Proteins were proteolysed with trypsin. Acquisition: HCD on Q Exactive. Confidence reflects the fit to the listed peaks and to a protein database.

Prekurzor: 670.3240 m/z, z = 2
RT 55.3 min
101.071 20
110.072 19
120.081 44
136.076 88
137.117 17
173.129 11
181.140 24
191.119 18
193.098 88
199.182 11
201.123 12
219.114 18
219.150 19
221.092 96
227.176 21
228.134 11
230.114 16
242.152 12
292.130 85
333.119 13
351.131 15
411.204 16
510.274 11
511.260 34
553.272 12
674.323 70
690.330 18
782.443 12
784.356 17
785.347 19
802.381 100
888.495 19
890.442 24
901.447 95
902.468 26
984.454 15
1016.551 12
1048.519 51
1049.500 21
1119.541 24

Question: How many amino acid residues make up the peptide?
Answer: 11 residues long.

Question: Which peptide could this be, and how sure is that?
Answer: GYAFVQYSNER(+6.02) - 99%

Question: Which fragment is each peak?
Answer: immonium Q (101.071) | immonium F (120.081) | immonium Y (136.076) | y1 (181.140) | internal-AF-CO (191.119) | a2 (193.098) | internal-AF (219.114) | b2 (221.092) | internal-VQ (228.134) | b3 (292.130) | y4 (511.260) | y5 (674.323) | y6-NH3 (785.347) | y6 (802.381) | y7 (901.447) | y8 (1048.519)

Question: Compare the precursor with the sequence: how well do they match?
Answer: Error +2.6 ppm vs. calculated m/z 670.3223.

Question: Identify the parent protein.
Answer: RNA-binding protein Raly (RALY, Q9UKM9), residues 56 to 66.

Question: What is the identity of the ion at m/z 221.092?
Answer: The peak at m/z 221.092 is b2: the first 2 residues (GY), charge 1+.